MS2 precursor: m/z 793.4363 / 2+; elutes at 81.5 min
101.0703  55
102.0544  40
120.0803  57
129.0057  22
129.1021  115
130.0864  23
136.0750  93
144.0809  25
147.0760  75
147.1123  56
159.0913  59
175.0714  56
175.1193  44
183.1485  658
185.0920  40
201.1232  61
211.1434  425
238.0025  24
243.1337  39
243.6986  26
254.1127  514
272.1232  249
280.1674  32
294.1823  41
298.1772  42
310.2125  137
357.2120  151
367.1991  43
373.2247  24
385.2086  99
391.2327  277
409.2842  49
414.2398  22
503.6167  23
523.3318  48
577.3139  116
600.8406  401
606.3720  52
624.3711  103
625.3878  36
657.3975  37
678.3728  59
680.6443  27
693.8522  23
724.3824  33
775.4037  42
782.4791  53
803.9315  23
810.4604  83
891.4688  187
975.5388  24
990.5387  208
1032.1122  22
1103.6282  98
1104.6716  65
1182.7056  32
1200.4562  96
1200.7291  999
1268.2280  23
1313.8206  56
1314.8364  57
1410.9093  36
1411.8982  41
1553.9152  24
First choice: SSPLPLVVNTWPFK at M+1 [very likely, 90%]
PTMs: none; Molecular formula: C77H117N17O19; Calculated monoisotopic mass: 1583.8712 Da; Share of listed intensity explained: 49%; Protein: N(4)-(beta-N-acetylglucosaminyl)-L-asparaginase (AGA, P20933); Residues: 24-37; Precursor neutral mass: 1584.858 Da (M+1 peak); Residues the ladder does not order: V8-N9
Interpreted peaks:
immonium F: 120.0803
y1-H2O: 129.1021
y1-NH3: 130.0864
a2: 147.0760
y1: 147.1123
immonium W: 159.0913
b2: 175.0714
b3-H2O: 254.1127
b3: 272.1232
internal-SPL-H2O: 280.1674
y2: 294.1823
internal-SPL: 298.1772
internal-PLV: 310.2125
a4: 357.2120
b4-H2O: 367.1991
y3-H2O: 373.2247
b4: 385.2086
y3: 391.2327
internal-PLVV: 409.2842
y4: 577.3139
y10^2: 600.8406
internal-PLVVNT: 624.3711
y11^2: 657.3975
y5: 678.3728
y7: 891.4688
y8: 990.5387
y9: 1103.6282

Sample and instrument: Organism(s): Homo sapiens. Fragmentation was done with HCD.